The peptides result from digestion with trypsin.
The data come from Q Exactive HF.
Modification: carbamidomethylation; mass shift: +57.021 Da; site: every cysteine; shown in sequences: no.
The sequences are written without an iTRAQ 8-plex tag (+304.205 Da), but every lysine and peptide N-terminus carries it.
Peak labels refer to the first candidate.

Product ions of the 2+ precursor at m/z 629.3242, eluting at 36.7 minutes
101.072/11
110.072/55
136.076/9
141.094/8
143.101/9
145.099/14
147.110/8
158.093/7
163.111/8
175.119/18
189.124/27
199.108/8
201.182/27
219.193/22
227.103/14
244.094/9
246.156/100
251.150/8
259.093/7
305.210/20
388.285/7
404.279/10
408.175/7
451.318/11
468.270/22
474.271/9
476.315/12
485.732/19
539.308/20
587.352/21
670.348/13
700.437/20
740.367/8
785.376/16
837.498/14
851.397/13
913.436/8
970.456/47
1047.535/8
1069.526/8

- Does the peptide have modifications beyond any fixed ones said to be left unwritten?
  Negative.

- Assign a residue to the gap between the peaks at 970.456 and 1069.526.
  Subtraction gives 99.070, which matches the residue mass of valine (V) (99.068).

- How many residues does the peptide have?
  Its length is 9 residues.

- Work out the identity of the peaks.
  189.124 is y2, 468.270 is b1, 539.308 is b2, 670.348 is b3, 785.376 is b4, 913.436 is b5, 970.456 is b6, 1069.526 is b7, 101.072 is Imm-Q, 136.076 is Imm-Y, 305.210 is cleaved tag

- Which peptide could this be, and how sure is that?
  YAMDQGVVA [99%]

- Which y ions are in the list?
  y2.

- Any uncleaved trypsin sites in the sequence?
  Zero missed sites.